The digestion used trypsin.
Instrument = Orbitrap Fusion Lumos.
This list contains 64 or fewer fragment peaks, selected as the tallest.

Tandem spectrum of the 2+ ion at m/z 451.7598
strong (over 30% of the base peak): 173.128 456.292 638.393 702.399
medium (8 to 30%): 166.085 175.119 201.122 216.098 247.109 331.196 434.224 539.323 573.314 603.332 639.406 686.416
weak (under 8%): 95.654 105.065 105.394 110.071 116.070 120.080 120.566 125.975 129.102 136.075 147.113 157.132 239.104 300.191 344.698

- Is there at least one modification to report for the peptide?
  The answer is yes: oxidation on M4.

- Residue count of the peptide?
  8 residues long.

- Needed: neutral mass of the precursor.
  901.505 Da, found by subtracting 1.00728 from the m/z and multiplying the difference by 2.

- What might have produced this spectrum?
  TVVM[Oxidation]PIAR
Est. probability: 95%

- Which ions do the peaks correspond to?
  173.128 is a2; 175.119 is y1; 201.122 is b2; 247.109 is internal VM[Oxidation]; 300.191 is b3; 456.292 is y4; 603.332 is y5; 638.393 is y6-CH4SO; 702.399 is y6

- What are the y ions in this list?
  y1, y4, y5 and y6.

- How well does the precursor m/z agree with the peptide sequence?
  Error in ppm: -0.5 (calculated m/z 451.7600).

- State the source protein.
  histone deacetylase (HDAC4, M9PHQ2), residues 1096 to 1103 (not unique: other genes encoding it, 2).